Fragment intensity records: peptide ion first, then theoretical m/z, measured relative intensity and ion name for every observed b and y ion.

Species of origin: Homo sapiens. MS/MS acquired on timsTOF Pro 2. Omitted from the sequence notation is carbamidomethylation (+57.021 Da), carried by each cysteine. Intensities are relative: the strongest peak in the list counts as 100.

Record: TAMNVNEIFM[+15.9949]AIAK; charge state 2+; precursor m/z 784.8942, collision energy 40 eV
218.150 ... 4 <y2>
304.133 ... 18 <b3>
331.234 ... 43 <y3>
402.271 ... 15 <y4>
418.175 ... 64 <b4>
517.244 ... 47 <b5>
549.307 ... 16 <y5>
631.287 ... 10 <b6>
696.375 ... 18 <y6>
760.329 ... 39 <b7>
809.459 ... 27 <y7>
873.413 ... 13 <b8>
938.502 ... 14 <y8>
1020.482 ... 12 <b9>
1052.544 ... 100 <y9>
1151.613 ... 5 <y10>
1167.517 ... 17 <b10>
1265.656 ... 11 <y11>
1396.696 ... 9 <y12>
1422.676 ... 2 <b13>

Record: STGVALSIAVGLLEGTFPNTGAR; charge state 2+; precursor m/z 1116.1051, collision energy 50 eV
246.108 ... 75 <b3>
303.178 ... 67 <y3>
404.225 ... 48 <y4>
529.298 ... 70 <b6>
615.321 ... 100 <y6>
616.330 ... 50 <b7>
729.414 ... 48 <b8>
762.389 ... 34 <y7>
800.451 ... 45 <b9>
863.437 ... 40 <y8>
899.520 ... 31 <b10>
920.458 ... 49 <y9>
956.541 ... 11 <b11>
1049.501 ... 34 <y10>
1069.625 ... 42 <b12>
1162.585 ... 37 <y11>
1182.709 ... 27 <b13>
1275.669 ... 37 <y12>
1311.752 ... 45 <b14>
1332.691 ... 51 <y13>
1368.773 ... 27 <b15>
1431.759 ... 26 <y14>
1502.796 ... 57 <y15>

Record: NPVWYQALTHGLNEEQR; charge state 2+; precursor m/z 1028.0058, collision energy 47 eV
303.178 ... 56 <y2>
311.171 ... 62 <b3>
497.251 ... 43 <b4>
561.263 ... 89 <y4>
660.314 ... 46 <b5>
675.306 ... 27 <y5>
788.373 ... 34 <b6>
788.390 ... 63 <y6>
845.411 ... 100 <y7>
859.410 ... 51 <b7>
972.494 ... 23 <b8>
982.470 ... 31 <y8>
1073.542 ... 31 <b9>
1083.518 ... 23 <y9>
1196.602 ... 32 <y10>
1210.600 ... 35 <b10>
1267.622 ... 26 <b11>
1267.639 ... 41 <y11>
1395.698 ... 29 <y12>
1558.761 ... 35 <y13>

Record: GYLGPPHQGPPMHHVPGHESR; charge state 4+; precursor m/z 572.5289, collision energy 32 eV
221.092 ... 34 <b2>
262.151 ... 24 <y2>
334.176 ... 22 <b3>
361.685 ... 13 <b7²⁺>
459.731 ... 31 <y8²⁺>
528.260 ... 37 <y9²⁺>
585.274 ... 15 <y5>
642.307 ... 30 <y11²⁺>
682.327 ... 100 <y6>
685.327 ... 19 <b13²⁺>
690.833 ... 29 <y12²⁺>
719.344 ... 35 <y13²⁺>
781.395 ... 15 <y7>
783.373 ... 33 <y14²⁺>
851.903 ... 27 <y15²⁺>
900.429 ... 32 <y16²⁺>
918.454 ... 25 <y8>
1013.479 ... 14 <b19²⁺>
1283.606 ... 14 <y11>

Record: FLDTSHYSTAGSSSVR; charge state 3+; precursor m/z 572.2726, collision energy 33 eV
274.187 ... 34 <y2>
332.175 ... 27 <y7²⁺>
448.251 ... 44 <y4>
477.234 ... 17 <b4>
535.283 ... 31 <y5>
576.276 ... 55 <y11²⁺>
592.305 ... 22 <y6>
663.342 ... 35 <y7>
670.315 ... 88 <y13²⁺>
701.325 ... 54 <b6>
727.829 ... 71 <y14²⁺>
764.390 ... 54 <y8>
784.371 ... 47 <y15²⁺>
851.422 ... 100 <y9>
864.389 ... 36 <b7>
951.421 ... 34 <b8>
1014.485 ... 55 <y10>
1151.544 ... 19 <y11>

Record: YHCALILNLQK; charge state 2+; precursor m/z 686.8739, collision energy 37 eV
301.130 ... 80 <b2>
461.160 ... 38 <b3>
502.298 ... 100 <y4>
532.197 ... 61 <b4>
615.382 ... 60 <y5>
645.281 ... 54 <b5>
728.466 ... 20 <y6>
758.365 ... 24 <b6>
841.551 ... 57 <y7>
871.449 ... 63 <b7>
912.588 ... 44 <y8>
985.492 ... 41 <b8>
1072.618 ... 47 <y9>
1098.576 ... 17 <b9>

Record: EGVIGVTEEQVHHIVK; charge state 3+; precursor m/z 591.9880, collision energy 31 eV
246.181 ... 60 <y2>
286.140 ... 21 <b3>
359.265 ... 44 <y3>
495.280 ... 47 <y8²⁺>
496.324 ... 26 <y4>
559.801 ... 40 <y9²⁺>
610.325 ... 28 <y10²⁺>
633.383 ... 37 <y5>
659.859 ... 54 <y11²⁺>
688.370 ... 100 <y12²⁺>
732.452 ... 28 <y6>
744.912 ... 62 <y13²⁺>
785.404 ... 40 <b8>
794.446 ... 33 <y14²⁺>
822.957 ... 43 <y15²⁺>
860.510 ... 34 <y7>
989.553 ... 51 <y8>
1118.595 ... 33 <y9>
1219.643 ... 40 <y10>

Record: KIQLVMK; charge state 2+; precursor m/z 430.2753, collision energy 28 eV
370.245 ... 87 <b3>
483.329 ... 100 <b4>
582.397 ... 58 <b5>
618.364 ... 64 <y5>
731.448 ... 40 <y6>

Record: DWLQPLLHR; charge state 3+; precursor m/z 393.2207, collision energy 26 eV
318.203 ... 100 <y5²⁺>
425.262 ... 63 <y3>
538.346 ... 51 <y4>
635.399 ... 54 <y5>
763.457 ... 84 <y6>

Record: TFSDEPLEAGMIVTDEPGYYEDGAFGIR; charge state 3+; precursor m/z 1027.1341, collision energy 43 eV
336.155 ... 69 <b3>
451.182 ... 26 <b4>
492.293 ... 56 <y4>
580.225 ... 49 <b5>
620.352 ... 66 <y6>
672.815 ... 93 <y12²⁺>
735.378 ... 52 <y7>
737.336 ... 60 <y13²⁺>
790.362 ... 43 <b7>
845.373 ... 77 <y15²⁺>
864.421 ... 44 <y8>
894.907 ... 90 <y16²⁺>
919.404 ... 47 <b8>
990.441 ... 35 <b9>
1027.484 ... 64 <y9>
1045.480 ... 100 <y19²⁺>
1047.463 ... 36 <b10>
1080.999 ... 78 <y20²⁺>
1178.503 ... 49 <b11>
1190.548 ... 52 <y10>
1247.569 ... 52 <y11>
1250.589 ... 47 <y23²⁺>
1291.588 ... 15 <b12>
1344.622 ... 27 <y12>
1390.656 ... 23 <b13>
1416.139 ... 45 <y26²⁺>
1588.691 ... 54 <y14>
1689.739 ... 25 <y15>

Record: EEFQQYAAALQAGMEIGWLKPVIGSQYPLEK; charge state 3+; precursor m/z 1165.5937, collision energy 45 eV
259.092 ... 64 <b2>
406.161 ... 69 <b3>
486.292 ... 61 <y4>
534.219 ... 60 <b4>
615.840 ... 34 <y11²⁺>
649.356 ... 88 <y5>
662.278 ... 70 <b5>
679.888 ... 46 <y12²⁺>
736.430 ... 55 <y13²⁺>
777.414 ... 49 <y6>
825.341 ... 54 <b6>
829.469 ... 14 <y14²⁺>
857.980 ... 74 <y15²⁺>
864.446 ... 30 <y7>
896.378 ... 59 <b7>
914.522 ... 48 <y16²⁺>
921.468 ... 35 <y8>
967.416 ... 52 <b8>
979.043 ... 36 <y17²⁺>
1034.552 ... 50 <y9>
1038.453 ... 61 <b9>
1044.564 ... 62 <y18²⁺>
1073.074 ... 45 <y19²⁺>
1108.593 ... 42 <y20²⁺>
1151.537 ... 27 <b10>
1172.622 ... 72 <y21²⁺>
1229.164 ... 74 <y22²⁺>
1230.673 ... 25 <y11>
1264.683 ... 61 <y23²⁺>
1279.595 ... 26 <b11>
1300.201 ... 45 <y24²⁺>
1335.720 ... 81 <y25²⁺>
1350.632 ... 26 <b12>
1358.768 ... 32 <y12>
1417.251 ... 100 <y26²⁺>
1471.852 ... 32 <y13>
1481.281 ... 51 <y27²⁺>
1538.694 ... 21 <b14>
1545.310 ... 34 <y28²⁺>

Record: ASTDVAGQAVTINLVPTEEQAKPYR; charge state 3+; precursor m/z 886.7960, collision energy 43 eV
375.151 ... 68 <b4>
474.219 ... 92 <b5>
609.809 ... 100 <y10²⁺>
829.449 ... 42 <y14²⁺>
1001.490 ... 19 <b11>
1057.566 ... 66 <y19²⁺>
1114.574 ... 29 <b12>
1218.611 ... 66 <y10>
1638.870 ... 9 <b17>